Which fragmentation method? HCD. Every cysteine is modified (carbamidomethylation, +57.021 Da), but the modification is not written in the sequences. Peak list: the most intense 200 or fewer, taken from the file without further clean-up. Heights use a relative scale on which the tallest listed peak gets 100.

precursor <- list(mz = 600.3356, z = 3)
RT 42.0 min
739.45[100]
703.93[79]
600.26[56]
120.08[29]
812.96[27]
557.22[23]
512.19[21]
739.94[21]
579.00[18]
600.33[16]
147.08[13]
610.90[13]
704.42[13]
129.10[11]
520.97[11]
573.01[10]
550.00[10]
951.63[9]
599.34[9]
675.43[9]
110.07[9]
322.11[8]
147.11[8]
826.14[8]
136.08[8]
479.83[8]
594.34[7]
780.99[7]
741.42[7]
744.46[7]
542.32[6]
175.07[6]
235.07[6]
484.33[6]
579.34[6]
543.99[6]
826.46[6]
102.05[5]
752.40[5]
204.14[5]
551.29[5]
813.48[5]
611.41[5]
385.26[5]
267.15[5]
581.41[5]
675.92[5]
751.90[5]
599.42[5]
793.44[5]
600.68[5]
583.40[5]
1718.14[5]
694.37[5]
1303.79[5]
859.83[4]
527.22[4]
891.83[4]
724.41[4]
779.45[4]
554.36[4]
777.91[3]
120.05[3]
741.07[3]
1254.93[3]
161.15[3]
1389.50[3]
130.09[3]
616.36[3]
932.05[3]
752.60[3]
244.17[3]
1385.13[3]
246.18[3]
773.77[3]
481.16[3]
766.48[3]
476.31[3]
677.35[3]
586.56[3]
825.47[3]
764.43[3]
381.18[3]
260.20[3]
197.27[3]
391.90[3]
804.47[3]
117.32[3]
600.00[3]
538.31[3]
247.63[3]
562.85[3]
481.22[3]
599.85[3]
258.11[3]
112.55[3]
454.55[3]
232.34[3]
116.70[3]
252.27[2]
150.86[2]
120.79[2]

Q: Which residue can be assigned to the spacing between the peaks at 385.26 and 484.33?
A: Gap: 99.07 | Match: valine (V) | Residue mass: 99.07

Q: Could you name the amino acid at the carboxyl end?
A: Arginine, symbol R.

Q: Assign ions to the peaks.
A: 739.45 y14++; 703.93 y13++; 812.96 y15++; 739.94 y14++ 13C; 147.08 a2; 610.90 y11++; 675.43 y12++; 322.11 b3; 594.34 precursor-H2O+++; 175.07 b2; 484.33 y4; 102.05 imm. E; 385.26 y3; 583.40 y5; 554.36 y10++; 766.48 y7-NH3; 476.31 y9++; 764.43 b15++; 804.47 y15-NH3++; 258.11 b3-CH4SO

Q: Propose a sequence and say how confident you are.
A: SSM(+15.99)AGELRPASLVVLPR
Confidence: almost certain